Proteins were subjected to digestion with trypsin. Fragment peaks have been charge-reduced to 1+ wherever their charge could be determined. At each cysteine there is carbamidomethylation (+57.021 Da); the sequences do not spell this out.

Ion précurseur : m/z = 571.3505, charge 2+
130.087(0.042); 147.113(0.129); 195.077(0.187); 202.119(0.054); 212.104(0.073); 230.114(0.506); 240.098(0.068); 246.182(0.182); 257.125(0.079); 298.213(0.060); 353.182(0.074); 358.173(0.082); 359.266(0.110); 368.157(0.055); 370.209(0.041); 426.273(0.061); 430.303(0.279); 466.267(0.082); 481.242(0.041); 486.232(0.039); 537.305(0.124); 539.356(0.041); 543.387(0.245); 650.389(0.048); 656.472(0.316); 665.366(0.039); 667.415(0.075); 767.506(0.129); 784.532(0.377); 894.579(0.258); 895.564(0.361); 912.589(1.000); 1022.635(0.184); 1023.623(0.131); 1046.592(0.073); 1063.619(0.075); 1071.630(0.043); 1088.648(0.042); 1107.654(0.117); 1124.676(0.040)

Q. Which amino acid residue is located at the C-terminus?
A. It is lysine (K).

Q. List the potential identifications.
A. TQQQLLAIVK, probability 0.99

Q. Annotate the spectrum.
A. 147.11 y1, 246.18 y2, 359.27 y3, 430.30 y4, 543.39 y5, 656.47 y6, 784.53 y7, 912.59 y8, 230.11 b2, 358.17 b3, 486.23 b4, 130.09 y1-NH3, 767.51 y7-NH3, 895.56 y8-NH3, 1023.62 y9-NH3, 212.10 b2-H2O, 202.12 a2, 257.13 int(QQ), 298.21 int(LLA), 370.21 int(QQL), 426.27 int(QLLA)

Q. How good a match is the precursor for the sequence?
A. The computed m/z is 571.3506; the error is therefore -0.2 ppm.

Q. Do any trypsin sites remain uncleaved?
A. None were missed.

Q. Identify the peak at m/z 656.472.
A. The identity of the m/z 656.472 peak is y6: the last 6 residues (LLAIVK), charge 1+.